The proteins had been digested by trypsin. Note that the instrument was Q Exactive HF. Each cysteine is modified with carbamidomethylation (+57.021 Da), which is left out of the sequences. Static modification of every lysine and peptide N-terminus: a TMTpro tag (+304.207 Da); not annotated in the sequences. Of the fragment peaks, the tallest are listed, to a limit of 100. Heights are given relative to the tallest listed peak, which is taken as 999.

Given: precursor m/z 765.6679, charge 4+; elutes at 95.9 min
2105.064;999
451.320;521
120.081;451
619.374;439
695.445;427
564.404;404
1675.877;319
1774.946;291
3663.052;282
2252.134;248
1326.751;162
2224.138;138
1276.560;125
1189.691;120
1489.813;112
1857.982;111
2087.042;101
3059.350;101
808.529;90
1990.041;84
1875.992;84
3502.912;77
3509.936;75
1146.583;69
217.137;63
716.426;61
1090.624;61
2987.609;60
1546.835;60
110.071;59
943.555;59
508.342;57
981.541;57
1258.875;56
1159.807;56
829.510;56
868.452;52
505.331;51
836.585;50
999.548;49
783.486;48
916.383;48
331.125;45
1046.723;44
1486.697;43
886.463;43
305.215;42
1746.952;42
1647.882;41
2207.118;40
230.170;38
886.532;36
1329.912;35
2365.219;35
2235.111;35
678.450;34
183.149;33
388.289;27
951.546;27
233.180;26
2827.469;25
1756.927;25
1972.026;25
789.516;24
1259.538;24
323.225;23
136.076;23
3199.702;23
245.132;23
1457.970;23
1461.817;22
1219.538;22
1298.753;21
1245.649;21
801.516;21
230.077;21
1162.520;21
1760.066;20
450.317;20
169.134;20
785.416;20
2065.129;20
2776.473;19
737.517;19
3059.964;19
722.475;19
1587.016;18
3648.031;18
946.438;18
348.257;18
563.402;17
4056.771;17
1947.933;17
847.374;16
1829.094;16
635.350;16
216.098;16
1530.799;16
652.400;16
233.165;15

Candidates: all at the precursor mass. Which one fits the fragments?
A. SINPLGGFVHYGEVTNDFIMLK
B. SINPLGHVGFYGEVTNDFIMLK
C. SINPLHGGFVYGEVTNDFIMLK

Best fit: A

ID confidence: very high
Peak annotations: 110.071 imm(H), 120.081 imm(F), 136.076 imm(Y), 216.098 internal TN, 217.137 internal IM-28, 230.077 internal ND, 245.132 internal IM, 305.215 intact tag, 331.125 internal TND, 451.320 y1, 505.331 b2, 564.404 y2, 619.374 b3, 695.445 y3, 716.426 b4, 801.516 a5, 808.529 y4, 829.510 b5, 886.532 b6, 943.555 b7, 1090.624 b8, 1189.691 b9, 1298.753 a10, 1326.751 b10, 1461.817 a11, 1489.813 b11, 1546.835 b12, 1647.882 a13, 1675.877 b13, 1746.952 a14, 1756.927 b14-18, 1774.946 b14, 1857.982 b15-18, 1875.992 b15, 1972.026 b16-18, 1990.041 b16, 2087.042 b17-18, 2105.064 b17, 2224.138 a18, 2235.111 b18-17, 2252.134 b18, 2365.219 b19